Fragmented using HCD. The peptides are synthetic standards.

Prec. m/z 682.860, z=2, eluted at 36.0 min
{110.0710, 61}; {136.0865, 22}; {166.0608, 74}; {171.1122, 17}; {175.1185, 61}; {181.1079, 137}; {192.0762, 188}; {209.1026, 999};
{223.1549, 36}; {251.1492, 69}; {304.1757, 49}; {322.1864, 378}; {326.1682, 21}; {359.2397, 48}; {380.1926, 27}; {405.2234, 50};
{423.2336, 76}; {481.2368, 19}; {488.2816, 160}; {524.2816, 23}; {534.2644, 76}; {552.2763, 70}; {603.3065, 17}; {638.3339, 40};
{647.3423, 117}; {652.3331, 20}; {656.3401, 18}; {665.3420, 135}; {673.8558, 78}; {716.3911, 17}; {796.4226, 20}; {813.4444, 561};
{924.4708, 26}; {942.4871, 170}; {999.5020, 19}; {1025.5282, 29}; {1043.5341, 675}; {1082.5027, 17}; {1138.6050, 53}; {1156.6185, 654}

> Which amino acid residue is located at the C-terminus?
It is arginine (R).

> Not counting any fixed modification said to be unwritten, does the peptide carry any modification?
No, nothing to report.

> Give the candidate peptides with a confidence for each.
AHLTEPLDEALR (99%)

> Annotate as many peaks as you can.
175.1185 y1; 359.2397 y3; 488.2816 y4; 603.3065 y5; 716.3911 y6; 813.4444 y7; 942.4871 y8; 1043.5341 y9; 1156.6185 y10; 647.3423 y11^2+; 209.1026 b2; 322.1864 b3; 423.2336 b4; 552.2763 b5; 796.4226 y7-NH3; 924.4708 y8-H2O; 1025.5282 y9-H2O; 1138.6050 y10-H2O; 638.3339 y11-H2O^2+; 304.1757 b3-H2O; 405.2234 b4-H2O; 534.2644 b5-H2O; 181.1079 a2; 524.2816 a5; 673.8558 precursor-H2O^2+; 223.1549 internal-HL-CO; 251.1492 internal-HL; 326.1682 internal-PLD; 481.2368 internal-HLTE; 110.0710 imm(H)

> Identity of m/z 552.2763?
Peak m/z 552.2763 -> b5: the first 5 residues (AHLTE), charge 1+.